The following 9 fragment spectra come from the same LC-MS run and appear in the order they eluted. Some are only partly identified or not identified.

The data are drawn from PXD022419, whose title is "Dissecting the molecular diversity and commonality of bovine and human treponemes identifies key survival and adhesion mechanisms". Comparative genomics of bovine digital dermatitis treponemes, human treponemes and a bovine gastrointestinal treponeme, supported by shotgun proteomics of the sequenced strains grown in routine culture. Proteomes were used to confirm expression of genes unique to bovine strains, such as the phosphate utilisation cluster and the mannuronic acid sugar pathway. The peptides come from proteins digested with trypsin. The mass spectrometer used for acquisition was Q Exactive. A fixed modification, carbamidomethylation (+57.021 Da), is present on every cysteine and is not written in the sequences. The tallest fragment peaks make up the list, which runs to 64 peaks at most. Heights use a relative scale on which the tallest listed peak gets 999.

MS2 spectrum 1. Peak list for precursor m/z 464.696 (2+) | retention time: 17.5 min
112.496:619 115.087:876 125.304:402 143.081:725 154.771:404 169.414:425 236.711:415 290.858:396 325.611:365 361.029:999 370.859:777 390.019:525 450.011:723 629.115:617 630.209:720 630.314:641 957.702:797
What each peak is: none made
Rank 1: unassigned

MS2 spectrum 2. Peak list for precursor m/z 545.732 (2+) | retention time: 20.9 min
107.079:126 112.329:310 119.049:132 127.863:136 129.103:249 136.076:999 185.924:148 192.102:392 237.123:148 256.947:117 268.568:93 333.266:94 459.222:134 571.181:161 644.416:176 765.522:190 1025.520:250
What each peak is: 136.076: imm(Y)
Rank 1: KVSDMSYM(+15.99)N
Probability correct: 35%
Runners-up: KVSDM(+15.99)SYMN, probability 25%; something unlisted, probability 40%
The peaks do not settle the modification site.

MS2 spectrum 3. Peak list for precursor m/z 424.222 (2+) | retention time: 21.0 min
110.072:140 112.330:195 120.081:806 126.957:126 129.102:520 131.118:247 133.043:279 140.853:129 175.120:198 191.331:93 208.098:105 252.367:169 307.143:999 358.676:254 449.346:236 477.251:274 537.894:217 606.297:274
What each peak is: 307.143: y2 | 477.251: y4 | 606.297: y5 | 129.102: y1-18 | 358.676: y6-18(2+) | 133.043: imm(C(cam))
Rank 1: IQEGLCK
Probability correct: 70%
Runners-up: something unlisted, probability 30%

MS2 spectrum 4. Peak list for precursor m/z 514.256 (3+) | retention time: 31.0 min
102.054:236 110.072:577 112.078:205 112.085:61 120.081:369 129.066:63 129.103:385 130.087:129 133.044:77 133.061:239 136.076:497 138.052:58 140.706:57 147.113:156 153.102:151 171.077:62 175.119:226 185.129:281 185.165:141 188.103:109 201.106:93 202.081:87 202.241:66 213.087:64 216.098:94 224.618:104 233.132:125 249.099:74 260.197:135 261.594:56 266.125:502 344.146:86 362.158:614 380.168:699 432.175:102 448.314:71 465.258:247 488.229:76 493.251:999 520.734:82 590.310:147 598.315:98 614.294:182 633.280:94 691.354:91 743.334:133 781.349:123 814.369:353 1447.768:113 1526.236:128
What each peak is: 147.113: y1 | 260.197: y2 | 266.125: b2 | 380.168: b3 | 493.251: b4 | 590.310: b5 | 129.103: y1-18 | 130.087: y1-17 | 249.099: b2-17 | 362.158: b3-18 | 465.258: a4 | 202.081: internal SN | 432.175: internal ETSN | 102.054: imm(E) | 110.072: imm(H)
Rank 1: HQNIPMETSNELK
Probability correct: 95%
Runners-up: none in contention
Modifications: none; Formula: C64H105N19O23S

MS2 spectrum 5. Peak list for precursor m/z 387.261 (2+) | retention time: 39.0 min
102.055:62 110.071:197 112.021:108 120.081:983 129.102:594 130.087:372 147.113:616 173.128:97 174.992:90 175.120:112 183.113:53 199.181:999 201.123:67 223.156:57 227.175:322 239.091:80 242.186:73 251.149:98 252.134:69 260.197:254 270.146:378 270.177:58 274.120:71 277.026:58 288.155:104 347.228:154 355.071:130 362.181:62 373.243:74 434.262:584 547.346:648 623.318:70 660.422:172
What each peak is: 147.113: y1 | 260.197: y2 | 347.228: y3 | 434.262: y4 | 547.346: y5 | 227.175: b2 | 129.102: y1-18 | 130.087: y1-17 | 242.186: y2-18 | 199.181: a2 | 173.128: internal IS-28 | 183.113: internal IS-18 | 201.123: internal IS | 270.146: internal ISS-18 | 288.155: internal ISS
Rank 1: LLISSLK
Probability correct: 98%
Runners-up: none in contention
Modifications: none; Formula: C36H68N8O10

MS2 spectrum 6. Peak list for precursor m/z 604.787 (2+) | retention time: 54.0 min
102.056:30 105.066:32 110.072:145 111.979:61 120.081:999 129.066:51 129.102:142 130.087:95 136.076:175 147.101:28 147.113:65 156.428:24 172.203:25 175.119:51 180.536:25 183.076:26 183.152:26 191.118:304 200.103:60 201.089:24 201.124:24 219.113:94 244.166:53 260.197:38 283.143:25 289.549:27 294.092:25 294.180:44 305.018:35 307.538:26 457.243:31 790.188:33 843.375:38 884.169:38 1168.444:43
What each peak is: 147.113: y1 | 294.180: y2 | 457.243: y3 | 843.375: y7 | 219.113: b2 | 129.102: y1-18 | 130.087: y1-17 | 191.118: a2 | 102.056: imm(E) | 120.081: imm(F) | 136.076: imm(Y)
Rank 1: AFFAEADYFK
Probability correct: 80%
Runners-up: something unlisted, probability 20%

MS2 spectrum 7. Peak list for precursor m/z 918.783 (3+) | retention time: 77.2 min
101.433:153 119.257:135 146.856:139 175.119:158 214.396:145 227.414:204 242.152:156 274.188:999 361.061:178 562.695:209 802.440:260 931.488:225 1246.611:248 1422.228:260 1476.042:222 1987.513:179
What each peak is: none made
Rank 1: not identified

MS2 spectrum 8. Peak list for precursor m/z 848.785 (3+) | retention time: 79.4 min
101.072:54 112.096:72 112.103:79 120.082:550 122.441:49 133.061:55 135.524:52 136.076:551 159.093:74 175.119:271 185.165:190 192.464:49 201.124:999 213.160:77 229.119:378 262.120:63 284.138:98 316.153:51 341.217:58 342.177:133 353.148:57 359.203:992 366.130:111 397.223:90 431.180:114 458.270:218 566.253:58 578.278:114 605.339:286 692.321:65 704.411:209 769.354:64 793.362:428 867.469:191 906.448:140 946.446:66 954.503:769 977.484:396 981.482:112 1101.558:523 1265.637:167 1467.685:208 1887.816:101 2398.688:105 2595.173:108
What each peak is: 578.278: y5 | 692.321: y6 | 793.362: y7 | 906.448: y8 | 977.484: y9 | 213.160: b2 | 341.217: b3 | 185.165: a2 | 262.120: internal FGG | 397.223: internal PWL | 101.072: imm(Q) | 120.082: imm(F) | 159.093: imm(W)
Rank 1: IVQEDPWLLFGGVIAITNTNSEK
Probability correct: 90%
Runners-up: none in contention
Modifications: none; Formula: C116H182N28O36
Likely co-fragmented peptide: DLSDYFSYVFVPSR (2+), giving 175.119: y1 | 229.119: b2 | 359.203: y3 | 458.270: y4 | 605.339: y5 | 704.411: y6 | 867.469: y7 | 954.503: y8

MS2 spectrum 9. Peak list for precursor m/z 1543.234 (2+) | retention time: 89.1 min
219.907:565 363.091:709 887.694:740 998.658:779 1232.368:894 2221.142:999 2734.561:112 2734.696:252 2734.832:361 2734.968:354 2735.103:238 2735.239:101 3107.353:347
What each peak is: none made
Rank 1: no confident match